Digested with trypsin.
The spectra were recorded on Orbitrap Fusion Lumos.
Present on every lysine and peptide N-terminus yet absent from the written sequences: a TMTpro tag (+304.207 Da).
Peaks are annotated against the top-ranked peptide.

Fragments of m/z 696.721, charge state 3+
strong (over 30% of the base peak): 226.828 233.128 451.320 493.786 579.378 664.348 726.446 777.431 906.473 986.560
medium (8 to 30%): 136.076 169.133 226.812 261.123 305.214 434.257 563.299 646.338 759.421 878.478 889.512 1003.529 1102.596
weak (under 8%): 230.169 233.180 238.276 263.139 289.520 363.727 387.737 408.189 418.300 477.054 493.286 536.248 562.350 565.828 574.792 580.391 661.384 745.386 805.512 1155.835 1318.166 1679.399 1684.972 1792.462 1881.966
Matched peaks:
mz,ion
451.320,y1
579.378,y2
726.446,y3
363.727,y3^2
889.512,y4
986.560,y5
493.786,y5^2
434.257,b1
563.299,b2
664.348,b3
777.431,b4
906.473,b5
1003.529,b6
1102.596,b7
562.350,y2-NH3
646.338,b3-H2O
759.421,b4-H2O
878.478,a5
233.128,PY-CO internal
261.123,PY internal
408.189,PYF internal
536.248,PYFQ internal
136.076,Y immonium
305.214,cleaved tag
Peptide: EETLEPVPYFQK
Estimated confidence: near certain
PTMs: only the fixed ones
Intensity explained: 76%
Cleavage: one end was not made by the enzyme